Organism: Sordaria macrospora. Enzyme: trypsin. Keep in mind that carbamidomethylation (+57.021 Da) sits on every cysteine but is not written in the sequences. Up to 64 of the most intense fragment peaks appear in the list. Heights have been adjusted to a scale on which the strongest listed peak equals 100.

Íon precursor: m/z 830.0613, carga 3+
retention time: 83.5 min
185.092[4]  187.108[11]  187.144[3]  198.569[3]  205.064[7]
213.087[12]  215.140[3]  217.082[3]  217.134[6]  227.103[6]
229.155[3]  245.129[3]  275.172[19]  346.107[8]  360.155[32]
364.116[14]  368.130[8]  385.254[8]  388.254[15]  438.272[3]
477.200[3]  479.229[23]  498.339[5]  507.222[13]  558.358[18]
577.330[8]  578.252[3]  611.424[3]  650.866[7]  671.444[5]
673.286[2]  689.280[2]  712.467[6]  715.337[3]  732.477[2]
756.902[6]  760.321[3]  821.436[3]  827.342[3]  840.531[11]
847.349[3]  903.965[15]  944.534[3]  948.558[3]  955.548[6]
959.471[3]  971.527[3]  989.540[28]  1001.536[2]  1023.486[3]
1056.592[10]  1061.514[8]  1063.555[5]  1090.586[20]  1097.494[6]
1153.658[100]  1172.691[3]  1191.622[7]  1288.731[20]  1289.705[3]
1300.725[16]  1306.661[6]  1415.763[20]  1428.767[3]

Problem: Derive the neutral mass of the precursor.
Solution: Multiplying (m/z − 1.00728) by 3 gives a neutral mass of 2487.162 Da.

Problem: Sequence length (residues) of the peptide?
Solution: 24 residues.

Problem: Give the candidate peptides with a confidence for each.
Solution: DTM(ox)LTEASLGM(ox)DTTCGTLGLIGAK (99%)

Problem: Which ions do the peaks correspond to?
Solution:
y3 +GAK: 275.17
y4 +I: 388.25
y6 +GL: 558.36
y7 +L: 671.44
y10 +CGT: 989.54
y11 +T: 1090.59
y12 +T: 1191.62
y13 +D: 1306.66
b2 +DT: 217.08
b3 +M(ox): 364.12
b4 +L: 477.20
b5 +T: 578.25
y10-H2O: 971.53
b3-H2O: 346.11
b6-H2O: 689.28
b7-H2O: 760.32
b8-H2O: 847.35

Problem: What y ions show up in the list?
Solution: y3, y4, y6, y7, y10, y11, y12 and y13.